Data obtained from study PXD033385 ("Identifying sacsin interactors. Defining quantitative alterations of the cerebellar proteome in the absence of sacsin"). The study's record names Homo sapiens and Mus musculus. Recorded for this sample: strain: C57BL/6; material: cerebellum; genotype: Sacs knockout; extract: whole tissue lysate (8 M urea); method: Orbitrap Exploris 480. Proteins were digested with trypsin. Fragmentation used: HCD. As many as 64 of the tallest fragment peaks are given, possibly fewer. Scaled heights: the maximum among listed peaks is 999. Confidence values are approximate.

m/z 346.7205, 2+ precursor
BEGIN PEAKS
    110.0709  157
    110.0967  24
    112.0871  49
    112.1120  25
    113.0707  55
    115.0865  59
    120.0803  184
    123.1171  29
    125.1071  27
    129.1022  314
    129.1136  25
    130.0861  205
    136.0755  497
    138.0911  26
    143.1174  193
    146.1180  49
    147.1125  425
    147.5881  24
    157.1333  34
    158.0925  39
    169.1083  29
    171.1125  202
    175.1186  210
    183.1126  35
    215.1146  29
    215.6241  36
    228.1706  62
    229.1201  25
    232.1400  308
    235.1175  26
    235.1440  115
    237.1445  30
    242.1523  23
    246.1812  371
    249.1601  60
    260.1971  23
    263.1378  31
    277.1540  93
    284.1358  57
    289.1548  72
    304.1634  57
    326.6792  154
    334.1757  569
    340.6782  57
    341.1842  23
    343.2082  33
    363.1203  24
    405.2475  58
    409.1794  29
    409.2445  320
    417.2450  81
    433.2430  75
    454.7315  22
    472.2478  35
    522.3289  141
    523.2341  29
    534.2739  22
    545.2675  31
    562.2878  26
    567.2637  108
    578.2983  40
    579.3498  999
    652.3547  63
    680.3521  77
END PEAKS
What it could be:
1. LGLPPVP [likely]
Precursor neutral mass: 691.426 Da
Fragment annotation:
579.3498 → y(6)+
409.2445 → y(4)+
171.1125 → b(2)+
143.1174 → a(2)+
522.3289 → y(5)+